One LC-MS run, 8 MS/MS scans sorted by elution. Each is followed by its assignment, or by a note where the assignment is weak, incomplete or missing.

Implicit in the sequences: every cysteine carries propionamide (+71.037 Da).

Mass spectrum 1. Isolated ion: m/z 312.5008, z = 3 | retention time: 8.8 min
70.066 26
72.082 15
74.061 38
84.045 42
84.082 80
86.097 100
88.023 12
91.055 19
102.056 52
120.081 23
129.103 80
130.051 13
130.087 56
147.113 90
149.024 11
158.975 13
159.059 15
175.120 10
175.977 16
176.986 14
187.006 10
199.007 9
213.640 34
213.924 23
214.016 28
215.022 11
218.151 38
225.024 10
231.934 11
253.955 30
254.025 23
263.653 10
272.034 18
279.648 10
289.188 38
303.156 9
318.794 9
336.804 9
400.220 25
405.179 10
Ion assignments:
y(1) +K	147.113
y(1)++	74.061
y(2) +A	218.151
y(3) +A	289.188
b(3) +M(+15.99)KE	405.179
y(1)-H2O	129.103
y(1)-NH3	130.087
y(4)-H2O	400.220
immonium E-H2O	84.045
immonium K-NH3	84.082
immonium L/I	86.097
immonium E	102.056
Best hit: M(+15.99)KELEAAK 0.98
Precursor mass error: +1.3 ppm
Explained intensity: 60%
Bonds covered: 4 of 7
Species: Homo sapiens
Measured neutral mass: 934.481 Da
Stretches of unproven order: M1-E3, L4-E5

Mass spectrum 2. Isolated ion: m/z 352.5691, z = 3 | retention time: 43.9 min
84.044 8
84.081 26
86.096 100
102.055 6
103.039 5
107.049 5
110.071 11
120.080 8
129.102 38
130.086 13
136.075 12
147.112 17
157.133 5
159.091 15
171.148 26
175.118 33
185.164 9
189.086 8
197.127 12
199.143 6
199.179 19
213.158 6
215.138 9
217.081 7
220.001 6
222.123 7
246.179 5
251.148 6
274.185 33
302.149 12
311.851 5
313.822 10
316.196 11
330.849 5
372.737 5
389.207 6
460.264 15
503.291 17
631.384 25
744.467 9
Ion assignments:
y(1) +R	175.118
y(4) +NTL	503.291
y(5) +K	631.384
y(5)++	316.196
y(6) +I	744.467
y(6)++	372.737
b(2) +VV	199.143
a(2)	171.148
internal VL-CO	185.164
internal TL-H2O	197.127
internal VL	213.158
internal TL	215.138
immonium K-NH3	84.081
immonium L/I	86.096
Best hit: VVLIKNTLR 0.99
Precursor mass error: -0.8 ppm
Explained intensity: 51%
Bonds covered: 5 of 8
Species: Homo sapiens
Measured neutral mass: 1054.685 Da
Stretches of unproven order: N6-L8

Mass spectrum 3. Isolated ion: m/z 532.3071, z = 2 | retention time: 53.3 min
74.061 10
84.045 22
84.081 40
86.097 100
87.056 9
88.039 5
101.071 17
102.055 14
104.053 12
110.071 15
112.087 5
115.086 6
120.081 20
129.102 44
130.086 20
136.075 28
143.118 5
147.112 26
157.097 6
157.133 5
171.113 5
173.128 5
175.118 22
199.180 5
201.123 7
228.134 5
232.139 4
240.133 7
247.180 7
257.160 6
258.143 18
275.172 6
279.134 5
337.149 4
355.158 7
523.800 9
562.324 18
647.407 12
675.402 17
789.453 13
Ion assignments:
y(1) +R	175.118
y(4) +MKQ	562.324
y(5) +L	675.402
p-NH3++	523.800
immonium Q-NH3	84.045
immonium K-NH3	84.081
immonium L/I	86.097
immonium Q	101.071
immonium M	104.053
immonium R-NH3	112.087
immonium Y	136.075
Best hit: KYPLMKQR 0.70
Measured neutral mass: 1062.600 Da

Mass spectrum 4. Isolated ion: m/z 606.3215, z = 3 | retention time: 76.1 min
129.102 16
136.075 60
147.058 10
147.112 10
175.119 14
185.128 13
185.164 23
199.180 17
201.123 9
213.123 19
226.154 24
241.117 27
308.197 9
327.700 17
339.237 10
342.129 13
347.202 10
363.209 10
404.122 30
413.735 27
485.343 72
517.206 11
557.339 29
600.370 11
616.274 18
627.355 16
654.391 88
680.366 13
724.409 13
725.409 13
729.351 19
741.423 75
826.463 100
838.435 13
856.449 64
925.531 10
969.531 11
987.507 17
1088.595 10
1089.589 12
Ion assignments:
y(1) +K	147.112
y(4) +PKL	485.343
y(5) +D	600.370
y(7) +PE	826.463
y(7)++	413.735
y(8) +V	925.531
y(9) +Y	1088.595
b(6)	616.274
b(7) +I	729.351
y(1)-H2O	129.102
a(2)	185.164
internal PKL	339.237
internal PED	342.129
internal CGGD	404.122
immonium Y	136.075
Best hit: VLCGGDIYVPEDPKLK 0.90
Precursor mass error: -0.8 ppm
Explained intensity: 44%
Bonds covered: 7 of 15
Species: Homo sapiens
Measured neutral mass: 1815.943 Da
Stretches of unproven order: V1-D6, P10-E11, P13-L15

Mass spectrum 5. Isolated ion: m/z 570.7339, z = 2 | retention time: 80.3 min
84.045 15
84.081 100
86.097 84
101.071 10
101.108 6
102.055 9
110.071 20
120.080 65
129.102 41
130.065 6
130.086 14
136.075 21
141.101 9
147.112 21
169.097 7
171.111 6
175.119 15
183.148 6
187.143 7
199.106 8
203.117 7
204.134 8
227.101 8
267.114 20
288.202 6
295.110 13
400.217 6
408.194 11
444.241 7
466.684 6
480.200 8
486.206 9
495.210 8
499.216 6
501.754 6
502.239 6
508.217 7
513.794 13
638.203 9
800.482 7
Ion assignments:
y(1) +R	175.119
Best hit: TSACCPSCR 0.60
Measured neutral mass: 1139.453 Da

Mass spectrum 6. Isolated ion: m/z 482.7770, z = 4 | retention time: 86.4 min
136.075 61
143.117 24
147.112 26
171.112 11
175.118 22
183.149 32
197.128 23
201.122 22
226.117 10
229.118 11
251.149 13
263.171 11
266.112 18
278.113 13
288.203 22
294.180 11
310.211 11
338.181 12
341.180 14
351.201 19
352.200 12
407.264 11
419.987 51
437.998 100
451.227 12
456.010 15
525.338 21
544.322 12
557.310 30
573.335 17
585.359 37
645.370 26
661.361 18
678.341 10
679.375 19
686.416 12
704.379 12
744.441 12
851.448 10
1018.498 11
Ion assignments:
y(1) +K	147.112
y(2) +F	294.180
y(3) +L	407.264
y(4) +H	544.322
y(5) +T	645.370
y(6) +V	744.441
Best hit: KVPDKLLDSSTVTHLFK 0.90
Precursor mass error: +0.5 ppm
Explained intensity: 12%
Bonds covered: 6 of 16
Species: Homo sapiens
Measured neutral mass: 1927.079 Da
Stretches of unproven order: K1-T11

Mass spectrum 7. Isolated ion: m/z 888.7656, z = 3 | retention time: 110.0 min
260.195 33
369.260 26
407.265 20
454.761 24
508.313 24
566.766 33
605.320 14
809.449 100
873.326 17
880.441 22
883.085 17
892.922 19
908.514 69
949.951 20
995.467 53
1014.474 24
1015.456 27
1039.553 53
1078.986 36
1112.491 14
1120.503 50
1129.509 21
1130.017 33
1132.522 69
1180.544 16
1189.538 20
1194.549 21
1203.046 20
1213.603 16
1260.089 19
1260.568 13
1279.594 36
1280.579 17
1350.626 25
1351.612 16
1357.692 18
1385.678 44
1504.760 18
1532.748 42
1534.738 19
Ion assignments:
y(2) +LK	260.195
y(3) +F	407.265
y(4) +T	508.313
y(7) +NEE	880.441
y(8) +D	995.467
y(9) +H	1132.522
y(9)++	566.766
y(10) +F	1279.594
y(11) +A	1350.626
b(3) +LVR	369.260
b(7)	809.449
b(8) +V	908.514
b(8)++	454.761
b(9) +M	1039.553
b(10) +C	1213.603
b(12) +TA	1385.678
b(13) +F	1532.748
b(15)++ +HD	892.922
b(16)++ +N	949.951
b(17)++ +E	1014.474
b(18)++ +E	1078.986
b(19)++ +T	1129.509
b(20)++ +F	1203.046
b(19)-H2O++	1120.503
b(20)-NH3++	1194.549
a(12)	1357.692
a(13)	1504.760
p-NH3+++	883.085
b(19)++ 13C	1130.017
Best hit: LVRPEVDVMCTAFHDNEETFLK 0.99
Precursor mass error: +1.0 ppm
Explained intensity: 84%
Bonds covered: 15 of 21
Species: Homo sapiens
Measured neutral mass: 2663.275 Da
Stretches of unproven order: L1-R3, P4-D7, L21-K22

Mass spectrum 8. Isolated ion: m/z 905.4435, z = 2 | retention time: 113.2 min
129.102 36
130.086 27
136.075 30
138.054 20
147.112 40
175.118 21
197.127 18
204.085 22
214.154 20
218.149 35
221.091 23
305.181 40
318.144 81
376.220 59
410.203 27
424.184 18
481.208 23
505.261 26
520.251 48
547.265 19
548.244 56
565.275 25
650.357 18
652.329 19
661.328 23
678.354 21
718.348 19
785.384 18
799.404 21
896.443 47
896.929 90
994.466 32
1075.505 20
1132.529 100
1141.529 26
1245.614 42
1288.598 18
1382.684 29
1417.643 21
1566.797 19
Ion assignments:
y(1) +K	147.112
y(2) +A	218.149
y(3) +S	305.181
y(4) +A	376.220
y(5) +E	505.261
y(6) +F	652.329
y(7) +F	799.404
y(9) +FE	1075.505
y(10) +G	1132.529
y(11) +L	1245.614
y(12) +H	1382.684
b(5)	565.275
b(6) +L	678.354
y(1)-H2O	129.102
y(1)-NH3	130.086
b(4)-H2O	410.203
b(5)-H2O	547.265
b(5)-NH3	548.244
b(6)-NH3	661.328
b(7)-NH3	718.348
b(9)-NH3	994.466
b(10)-NH3	1141.529
b(11)-NH3	1288.598
b(12)-NH3	1417.643
a(2)	214.154
a(6)	650.357
p-H2O++	896.443
p-NH3++	896.929
internal FEF	424.184
internal GFEF	481.208
Best hit: QLADHLGFEFFEASAK 0.99
Precursor mass error: -0.5 ppm
Explained intensity: 77%
Bonds covered: 11 of 15
Species: Homo sapiens
Measured neutral mass: 1808.872 Da
Stretches of unproven order: Q1-D4, F8-E9

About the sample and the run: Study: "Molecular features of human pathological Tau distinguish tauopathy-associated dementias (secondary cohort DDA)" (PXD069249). Sample: Homo sapiens. Sample conditions: material: brain tissue, Brodmann area 39; extract: sarkosyl-insoluble fraction; clinical group: corticobasal degeneration. Protein digestion was performed with trypsin. Instrument and fragmentation method: Q Exactive HF, HCD.